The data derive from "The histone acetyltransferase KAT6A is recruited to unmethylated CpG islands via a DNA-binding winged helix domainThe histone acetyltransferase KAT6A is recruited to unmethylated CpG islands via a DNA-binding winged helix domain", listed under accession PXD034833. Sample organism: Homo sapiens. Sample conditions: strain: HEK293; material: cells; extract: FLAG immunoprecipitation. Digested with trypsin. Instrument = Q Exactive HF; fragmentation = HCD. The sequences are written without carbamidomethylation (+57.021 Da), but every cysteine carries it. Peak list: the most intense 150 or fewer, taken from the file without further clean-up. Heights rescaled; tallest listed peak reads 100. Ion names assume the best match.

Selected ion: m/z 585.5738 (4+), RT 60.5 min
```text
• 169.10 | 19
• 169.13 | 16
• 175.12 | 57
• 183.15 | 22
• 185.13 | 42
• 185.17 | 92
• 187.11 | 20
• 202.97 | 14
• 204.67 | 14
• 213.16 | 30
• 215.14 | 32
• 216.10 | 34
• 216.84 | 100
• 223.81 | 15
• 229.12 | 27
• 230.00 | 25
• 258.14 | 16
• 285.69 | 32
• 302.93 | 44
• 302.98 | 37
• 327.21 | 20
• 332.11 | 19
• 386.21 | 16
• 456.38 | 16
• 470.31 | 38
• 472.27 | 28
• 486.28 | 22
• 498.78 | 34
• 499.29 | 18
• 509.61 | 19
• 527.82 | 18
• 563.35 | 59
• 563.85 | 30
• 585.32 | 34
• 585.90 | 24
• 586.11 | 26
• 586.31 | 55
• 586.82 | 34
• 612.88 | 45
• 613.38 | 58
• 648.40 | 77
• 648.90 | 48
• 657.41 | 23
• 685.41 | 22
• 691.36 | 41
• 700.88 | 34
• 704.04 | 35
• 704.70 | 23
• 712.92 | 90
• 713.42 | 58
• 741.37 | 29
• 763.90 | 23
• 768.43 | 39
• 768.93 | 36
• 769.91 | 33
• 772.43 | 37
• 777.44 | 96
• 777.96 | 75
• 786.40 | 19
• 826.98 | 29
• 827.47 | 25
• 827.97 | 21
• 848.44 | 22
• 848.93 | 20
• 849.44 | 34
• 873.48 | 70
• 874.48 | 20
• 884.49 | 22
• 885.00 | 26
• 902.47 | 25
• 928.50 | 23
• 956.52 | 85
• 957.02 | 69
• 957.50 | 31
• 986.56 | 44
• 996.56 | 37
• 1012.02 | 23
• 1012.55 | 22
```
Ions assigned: y14^2+ (777.44), a2 (185.17), y13^2+ (712.92), y18^2+ (956.52), y12^2+ (648.40), y18^2+ isotope (957.02), y10^2+ (563.35), y11^2+ isotope (613.38), y1 (175.12), y12^2+ isotope (648.90), y11^2+ (612.88), y8^2+ (470.31), b2 (213.16), y10^2+ isotope (563.85), y15^2+ (826.98), y16^2+ isotope (885.00), y15^2+ isotope (827.47), y16^2+ (884.49), y15^2+ 2nd isotope (827.97), b3 (327.21), b8 (786.40)
Match: VLNTGSDVEEAVADALKKPARR
ID confidence: 0.99
Alternatives: none
Monoisotopic mass: 2338.2605 Da
Precursor mass error: +2.4 ppm
Backbone bonds with an ion: 12 of 21
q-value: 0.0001
Protein: CLIP-associating protein 2 (CLASP2, O75122)
Residues: 591-612
Likely co-fragmented peptide: IALTDNALIAR, 2+, precursor 585.85. Ions: b2 (185.13), y6 (657.41), y7 (772.43), y8 (873.48), y9 (986.56)